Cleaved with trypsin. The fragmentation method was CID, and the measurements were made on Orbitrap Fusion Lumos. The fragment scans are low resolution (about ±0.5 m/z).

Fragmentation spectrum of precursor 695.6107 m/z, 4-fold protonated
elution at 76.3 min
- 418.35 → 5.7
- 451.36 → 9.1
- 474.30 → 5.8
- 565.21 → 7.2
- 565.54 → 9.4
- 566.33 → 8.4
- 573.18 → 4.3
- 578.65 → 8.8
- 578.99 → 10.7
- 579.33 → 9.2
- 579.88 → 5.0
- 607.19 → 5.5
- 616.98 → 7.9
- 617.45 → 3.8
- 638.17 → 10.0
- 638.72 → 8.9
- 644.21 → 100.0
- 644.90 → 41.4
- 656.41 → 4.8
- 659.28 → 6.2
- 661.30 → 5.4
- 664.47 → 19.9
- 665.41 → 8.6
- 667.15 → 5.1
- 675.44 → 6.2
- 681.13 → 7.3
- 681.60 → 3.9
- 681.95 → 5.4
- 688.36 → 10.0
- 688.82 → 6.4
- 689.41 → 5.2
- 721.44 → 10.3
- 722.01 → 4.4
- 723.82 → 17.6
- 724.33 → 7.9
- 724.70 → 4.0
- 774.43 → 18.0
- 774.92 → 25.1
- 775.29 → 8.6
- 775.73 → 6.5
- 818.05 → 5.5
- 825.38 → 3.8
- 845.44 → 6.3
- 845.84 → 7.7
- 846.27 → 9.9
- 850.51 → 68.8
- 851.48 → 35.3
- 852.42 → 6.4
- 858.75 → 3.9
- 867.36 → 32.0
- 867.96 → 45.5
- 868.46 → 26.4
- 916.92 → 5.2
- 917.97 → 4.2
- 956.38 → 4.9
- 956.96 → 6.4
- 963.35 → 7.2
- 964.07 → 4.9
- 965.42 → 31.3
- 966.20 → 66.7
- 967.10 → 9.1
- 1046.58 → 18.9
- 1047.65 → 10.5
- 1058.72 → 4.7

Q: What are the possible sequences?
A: [+304.2071]-LFVGEPVWTAYNRPADHFEAR, near certain

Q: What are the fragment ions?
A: y5 659.28, y7 845.44, y11^2 688.36, y12^2 723.82, y14^2 867.36, y14^3 578.99, y15^2 916.92, y16^2 965.42, y16^3 644.21, y18^2 1058.72, b1 418.35, b3 664.47, b4 721.44, b5 850.51, b7 1046.58, y6 or y13^2 774.43, b3 13C 665.41, b5 13C 851.48, b7 13C 1047.65

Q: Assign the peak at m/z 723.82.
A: The peak at m/z 723.82 is y12^2: the last 12 residues (AYNRPADHFEAR), charge 2+.

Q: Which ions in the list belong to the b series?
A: b1, b3, b4, b5 and b7.

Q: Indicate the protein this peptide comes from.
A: Acireductone dioxygenase (ADI1, Q9BV57), residues 148 to 168.